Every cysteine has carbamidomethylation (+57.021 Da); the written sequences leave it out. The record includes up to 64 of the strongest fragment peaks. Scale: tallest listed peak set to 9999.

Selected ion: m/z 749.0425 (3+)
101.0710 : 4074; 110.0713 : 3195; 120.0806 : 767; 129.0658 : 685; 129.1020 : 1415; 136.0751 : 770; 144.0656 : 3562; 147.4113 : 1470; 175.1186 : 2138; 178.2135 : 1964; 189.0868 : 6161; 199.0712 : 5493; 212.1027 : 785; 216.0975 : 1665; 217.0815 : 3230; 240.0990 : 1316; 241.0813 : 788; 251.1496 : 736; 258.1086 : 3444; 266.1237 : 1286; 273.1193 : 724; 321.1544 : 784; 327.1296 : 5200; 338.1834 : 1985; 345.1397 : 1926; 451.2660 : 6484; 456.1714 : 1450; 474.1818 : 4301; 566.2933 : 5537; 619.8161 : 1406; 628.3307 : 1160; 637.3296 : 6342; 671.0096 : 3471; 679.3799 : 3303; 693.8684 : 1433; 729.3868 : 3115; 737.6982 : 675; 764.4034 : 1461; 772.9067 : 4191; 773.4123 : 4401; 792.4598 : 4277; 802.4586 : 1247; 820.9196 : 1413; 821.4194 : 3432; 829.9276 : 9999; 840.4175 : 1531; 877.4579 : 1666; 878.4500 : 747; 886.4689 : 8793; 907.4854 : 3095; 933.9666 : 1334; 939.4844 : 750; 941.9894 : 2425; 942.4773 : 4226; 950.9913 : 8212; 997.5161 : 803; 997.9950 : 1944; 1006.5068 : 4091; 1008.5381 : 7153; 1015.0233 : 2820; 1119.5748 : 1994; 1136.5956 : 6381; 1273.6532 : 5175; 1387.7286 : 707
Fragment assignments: 175.1186 [y1+] | 338.1834 [y2+] | 451.2660 [y3+] | 566.2933 [y4+] | 679.3799 [y5+] | 792.4598 [y6+] | 907.4854 [y7+] | 1008.5381 [y8+] | 1136.5956 [y9+] | 1273.6532 [y10+] | 637.3296 [y10++] | 693.8684 [y11++] | 729.3868 [y12++] | 772.9067 [y13++] | 829.9276 [y14++] | 886.4689 [y15++] | 950.9913 [y16++] | 1015.0233 [y17++] | 217.0815 [b2+] | 345.1397 [b3+] | 474.1818 [b4+] | 840.4175 [b15++] | 321.1544 [y2-NH3+] | 1119.5748 [y9-NH3+] | 628.3307 [y10-H2O++] | 820.9196 [y14-H2O++] | 821.4194 [y14-NH3++] | 877.4579 [y15-H2O++] | 941.9894 [y16-H2O++] | 942.4773 [y16-NH3++] | 1006.5068 [y17-NH3++] | 199.0712 [b2-H2O+] | 327.1296 [b3-H2O+] | 456.1714 [b4-H2O+] | 189.0868 [a2+] | 240.0990 [QE-H2O internal] | 251.1496 [LH internal] | 258.1086 [QE internal] | 266.1237 [HQ internal] | 273.1193 [NSA internal] | 101.0710 [Imm-Q] | 110.0713 [Imm-H] | 136.0751 [Imm-Y] | 773.4123 [y13++ isotope]
Leading candidate: DTQELNSALHQTDLIDIYR (confidence 0.99)
Calculated mass: 2244.1022 Da
Bonds covered: 17 of 18
Precursor neutral mass: 2244.106 Da
Order taken from the database: D1-T2

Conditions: Sample conditions: run type: standard; material: synthetic tryptic peptide pool. Precursors were fragmented using HCD; instrument: Orbitrap Fusion ETD. No biological sample was used; the peptides were synthesised.